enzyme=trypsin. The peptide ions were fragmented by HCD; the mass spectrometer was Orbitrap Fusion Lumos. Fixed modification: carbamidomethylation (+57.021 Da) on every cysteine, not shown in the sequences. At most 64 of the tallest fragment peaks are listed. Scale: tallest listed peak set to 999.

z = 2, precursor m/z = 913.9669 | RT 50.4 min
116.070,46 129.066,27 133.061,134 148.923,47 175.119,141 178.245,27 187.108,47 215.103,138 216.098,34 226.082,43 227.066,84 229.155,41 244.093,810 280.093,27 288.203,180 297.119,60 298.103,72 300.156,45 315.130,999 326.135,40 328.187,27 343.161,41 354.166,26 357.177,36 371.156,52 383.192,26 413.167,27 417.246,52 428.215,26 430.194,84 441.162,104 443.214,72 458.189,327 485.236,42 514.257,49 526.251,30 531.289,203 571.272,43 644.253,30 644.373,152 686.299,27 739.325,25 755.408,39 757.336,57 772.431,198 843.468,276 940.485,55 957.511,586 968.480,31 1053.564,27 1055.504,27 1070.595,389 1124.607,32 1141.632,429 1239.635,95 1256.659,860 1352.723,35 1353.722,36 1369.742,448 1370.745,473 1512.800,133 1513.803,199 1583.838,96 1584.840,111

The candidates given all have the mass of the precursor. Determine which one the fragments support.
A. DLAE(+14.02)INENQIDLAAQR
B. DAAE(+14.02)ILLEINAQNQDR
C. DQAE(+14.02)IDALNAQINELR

The answer is C, DQAE(+14.02)IDALNAQINELR. Matched b and y ions by option: 3 for A, 2 for B and 21 for C.

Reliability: high
What each peak is:
175.119	y1
288.203	y2
417.246	y3
531.289	y4
644.373	y5
772.431	y6
843.468	y7
957.511	y8
1070.595	y9
1141.632	y10
1256.659	y11
1369.742	y12
1512.800	y13
1583.838	y14
244.093	b2
315.130	b3
458.189	b4
571.272	b5
686.299	b6
757.336	b7
1055.504	b10
514.257	y4-17
755.408	y6-17
940.485	y8-17
1053.564	y9-17
1124.607	y10-17
1239.635	y11-17
1352.723	y12-17
226.082	b2-18
227.066	b2-17
297.119	b3-18
298.103	b3-17
441.162	b4-17
739.325	b7-18
216.098	a2
430.194	a4
187.108	AE(+14.02)-28 internal
215.103	AE(+14.02) internal
300.156	IDA internal
328.187	AE(+14.02)I internal
343.161	QAE(+14.02) internal
357.177	INE internal
443.214	AE(+14.02)ID internal
485.236	QINE internal
1353.722	y12-17 isotope
1370.745	y12 isotope
1513.803	y13 isotope
1584.840	y14 isotope